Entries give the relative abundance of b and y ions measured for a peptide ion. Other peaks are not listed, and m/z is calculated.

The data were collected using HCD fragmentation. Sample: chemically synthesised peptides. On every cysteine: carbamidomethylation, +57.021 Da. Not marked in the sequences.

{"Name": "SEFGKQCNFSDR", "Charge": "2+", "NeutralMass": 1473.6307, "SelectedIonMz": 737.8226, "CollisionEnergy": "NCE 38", "peakList": [[926.378,999,"y(7)"],[175.119,979,"y(1)"],[798.320,819,"y(6)"],[217.082,619,"b(2)"],[1111.495,539,"y(9)"],[524.246,310,"y(4)"],[638.289,290,"y(5)"],[377.178,230,"y(3)"],[1258.563,230,"y(10)"],[1054.474,200,"y(8)"],[677.325,190,"b(6)"],[556.251,150,"y(9)^2"],[629.785,150,"y(10)^2"],[527.740,140,"y(8)^2"],[290.146,70,"y(2)"],[421.172,70,"b(4)"],[951.399,50,"b(8)"],[364.150,30,"b(3)"],[463.693,30,"y(7)^2"]]}

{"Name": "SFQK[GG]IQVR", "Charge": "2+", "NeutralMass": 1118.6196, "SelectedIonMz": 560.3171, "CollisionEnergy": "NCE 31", "peakList": [[885.526,999,"y(6)"],[757.468,959,"y(5)"],[515.330,869,"y(4)"],[402.246,589,"y(3)"],[175.119,250,"y(1)"],[235.108,230,"b(2)"],[274.187,210,"y(2)"],[443.267,160,"y(6)^2"],[516.801,120,"y(7)^2"],[605.304,90,"b(4)"],[363.166,80,"b(3)"],[718.388,50,"b(5)"],[379.238,20,"y(5)^2"],[945.515,20,"b(7)"]]}

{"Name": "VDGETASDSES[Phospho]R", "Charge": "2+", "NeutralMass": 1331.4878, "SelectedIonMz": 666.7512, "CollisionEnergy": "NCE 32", "peakList": [[932.336,999,"y(8)"],[760.251,869,"y(6)"],[215.103,839,"b(2)"],[831.288,729,"y(7)"],[272.124,549,"b(3)"],[1118.400,440,"y(10)"],[401.167,310,"b(4)"],[558.192,280,"y(4)"],[1233.427,260,"y(11)"],[502.214,220,"b(5)"],[175.119,190,"y(1)"],[673.219,160,"y(5)"],[573.251,90,"b(6)"]]}

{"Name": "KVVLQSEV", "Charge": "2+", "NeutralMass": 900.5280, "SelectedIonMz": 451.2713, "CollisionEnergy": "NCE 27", "peakList": [[784.456,999,"b(7)"],[118.086,809,"y(1)"],[568.382,569,"b(5)"],[655.414,460,"b(6)"],[327.239,390,"b(3)"],[440.323,380,"b(4)"],[334.161,230,"y(3)"],[284.694,150,"b(5)^2"],[462.219,110,"y(4)"],[575.304,90,"y(5)"],[228.171,80,"b(2)"],[247.129,70,"y(2)"],[392.732,20,"b(7)^2"],[674.372,10,"y(6)"]]}

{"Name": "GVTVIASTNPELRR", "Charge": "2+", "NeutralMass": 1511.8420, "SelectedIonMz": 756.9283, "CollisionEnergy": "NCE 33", "peakList": [[258.145,999,"b(3)"],[175.119,795,"y(1)"],[357.213,642,"b(4)"],[1043.559,622,"y(9)"],[678.883,489,"y(12)^2"],[444.304,336,"y(3)"],[1156.643,336,"y(10)"],[628.366,326,"b(7)"],[972.522,316,"y(8)"],[670.399,306,"y(5)"],[1356.759,285,"y(12)"],[1338.738,265,"b(13)"],[578.825,245,"y(10)^2"],[470.297,194,"b(5)"],[522.283,184,"y(9)^2"],[157.097,163,"b(2)"],[486.765,122,"y(8)^2"],[541.334,112,"b(6)"],[885.490,102,"y(7)"],[784.442,82,"y(6)"],[843.457,71,"b(9)"],[728.418,61,"y(13)^2"],[1255.712,61,"y(11)"],[331.220,51,"y(2)"],[669.872,51,"b(13)^2"],[443.249,41,"y(7)^2"],[573.347,41,"y(4)"]]}

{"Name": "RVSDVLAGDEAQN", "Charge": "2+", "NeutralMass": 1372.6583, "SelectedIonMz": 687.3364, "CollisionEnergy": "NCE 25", "peakList": [[670.388,999,"b(6)"],[741.425,949,"b(7)"],[521.762,939,"b(10)^2"],[261.119,919,"y(2)"],[557.304,869,"b(5)"],[1113.553,669,"b(11)"],[133.061,509,"y(1)"],[1042.516,500,"b(10)"],[913.474,310,"b(9)"],[332.156,290,"y(3)"],[457.241,260,"b(9)^2"],[704.285,260,"y(7)"],[1241.612,250,"b(12)"],[633.247,230,"y(6)"],[371.216,190,"b(7)^2"],[458.236,180,"b(4)"],[798.447,180,"b(8)"],[621.310,130,"b(12)^2"],[817.369,120,"y(8)"],[461.199,110,"y(4)"],[256.177,80,"b(2)"],[399.727,60,"b(8)^2"],[343.209,50,"b(3)"],[335.698,30,"b(6)^2"],[576.226,30,"y(5)"]]}

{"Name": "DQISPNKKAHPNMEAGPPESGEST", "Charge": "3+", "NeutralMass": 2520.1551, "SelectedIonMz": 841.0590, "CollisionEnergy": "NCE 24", "peakList": [[1021.492,999,"b(19)^2"],[859.918,959,"b(16)^2"],[1158.040,759,"b(22)^2"],[207.098,559,"y(2)"],[831.407,400,"b(15)^2"],[908.444,330,"b(17)^2"],[1065.008,320,"b(20)^2"],[1093.518,320,"b(21)^2"],[480.194,210,"y(5)"],[244.093,200,"b(2)"],[803.342,200,"y(8)"],[795.888,190,"b(14)^2"],[560.299,140,"b(10)^2"],[120.066,80,"y(1)"],[956.970,80,"b(18)^2"],[706.289,70,"y(7)"],[1083.000,70,"y(21)^2"],[731.367,60,"b(13)^2"],[357.177,50,"b(3)"],[1039.484,50,"y(20)^2"],[1139.542,50,"y(22)^2"],[336.140,40,"y(3)"],[393.162,40,"y(4)"],[931.400,40,"y(10)"],[1119.591,30,"b(10)"],[609.236,20,"y(6)"],[665.847,20,"b(12)^2"]]}

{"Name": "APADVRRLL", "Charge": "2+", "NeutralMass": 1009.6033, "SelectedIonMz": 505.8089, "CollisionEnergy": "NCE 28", "peakList": [[328.732,999,"y(5)^2"],[470.290,139,"y(8)^2"],[383.720,114,"b(7)^2"],[386.245,89,"y(6)^2"],[169.097,76,"b(2)"],[355.161,76,"b(4)"],[440.262,63,"b(8)^2"],[132.102,51,"y(1)"],[656.457,51,"y(5)"],[401.287,38,"y(3)"],[240.134,25,"b(3)"],[421.764,25,"y(7)^2"],[245.186,13,"y(2)"],[842.521,13,"y(7)"]]}

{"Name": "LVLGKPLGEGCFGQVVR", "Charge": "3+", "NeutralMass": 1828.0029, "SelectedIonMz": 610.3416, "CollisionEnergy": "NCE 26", "peakList": [[808.932,999,"y(15)^2"],[213.160,270,"b(2)"],[752.390,180,"y(14)^2"],[659.832,130,"y(12)^2"],[558.336,110,"y(5)"],[705.404,110,"y(6)"],[1318.657,110,"y(12)"],[858.467,80,"y(16)^2"],[723.880,50,"y(13)^2"],[922.456,50,"y(8)"],[1108.520,30,"y(10)"],[175.119,20,"y(1)"],[326.244,20,"b(3)"],[353.206,20,"y(6)^2"],[373.256,20,"y(3)"],[501.314,20,"y(4)"],[865.435,20,"y(7)"],[1124.613,20,"b(11)"],[274.187,10,"y(2)"],[433.221,10,"y(7)^2"],[907.561,10,"b(9)"]]}